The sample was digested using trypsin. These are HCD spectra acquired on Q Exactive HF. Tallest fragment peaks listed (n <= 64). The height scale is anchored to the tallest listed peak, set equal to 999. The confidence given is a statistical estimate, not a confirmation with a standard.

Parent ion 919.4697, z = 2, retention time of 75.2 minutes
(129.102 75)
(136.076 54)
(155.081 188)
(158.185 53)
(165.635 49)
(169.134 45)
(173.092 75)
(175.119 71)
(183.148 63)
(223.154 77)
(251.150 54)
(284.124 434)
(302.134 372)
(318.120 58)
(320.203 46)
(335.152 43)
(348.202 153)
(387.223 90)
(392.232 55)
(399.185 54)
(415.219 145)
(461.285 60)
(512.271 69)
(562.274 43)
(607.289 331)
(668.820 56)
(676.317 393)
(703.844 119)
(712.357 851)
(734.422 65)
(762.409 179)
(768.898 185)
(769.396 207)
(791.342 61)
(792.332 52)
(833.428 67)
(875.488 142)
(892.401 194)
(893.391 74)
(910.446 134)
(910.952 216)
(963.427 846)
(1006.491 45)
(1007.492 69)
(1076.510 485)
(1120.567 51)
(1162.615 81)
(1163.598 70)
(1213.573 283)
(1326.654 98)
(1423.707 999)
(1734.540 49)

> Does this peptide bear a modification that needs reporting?
Yes, the peptide bears carbamidomethylation on C15.

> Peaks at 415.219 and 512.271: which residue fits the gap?
Gap of 97.052 observed, consistent with residue mass 97.053 for proline (P).

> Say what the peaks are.
175.119	y_1 +R
335.152	y_2 +C[Carbamidomethyl]
562.274	y_4 +LN
676.317	y_5 +N
791.342	y_6 +D
892.401	y_7 +T
963.427	y_8 +A
1076.510	y_9 +I
1213.573	y_10 +H
607.289	y_10^2
1326.654	y_11 +L
1423.707	y_12 +P
712.357	y_12^2
768.898	y_13^2 +I
833.428	y_14^2 +E
173.092	b_2 +AT
302.134	b_3 +E
415.219	b_4 +I
512.271	b_5 +P
762.409	b_7 +LH
875.488	b_8 +I
1162.615	b_11 +ATD
318.120	y_2-17
703.844	y_12-17^2
155.081	b_2-18
284.124	b_3-18
387.223	a_4
734.422	a_7
910.446	p-18^2
910.952	p-17^2
223.154	LH-28 internal
251.150	LH internal
348.202	PLH internal
461.285	IPLH internal
769.396	y_13^2 13C

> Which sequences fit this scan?
ATEIPLHIATDNLNC[Carbamidomethyl]R
P(correct): 99%
Other candidates: none found

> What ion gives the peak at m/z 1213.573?
What appears at m/z 1213.573 is y_10, namely the last 10 residues (HIATDNLNCR), charge 1+.

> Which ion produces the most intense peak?
m/z 1423.707 corresponds to y_12, i.e. the last 12 residues (PLHIATDNLNCR), charge 1+.

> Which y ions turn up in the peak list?
y1, y2, y4, y5, y6, y7, y8, y9, y10, y11, y12, y13 and y14.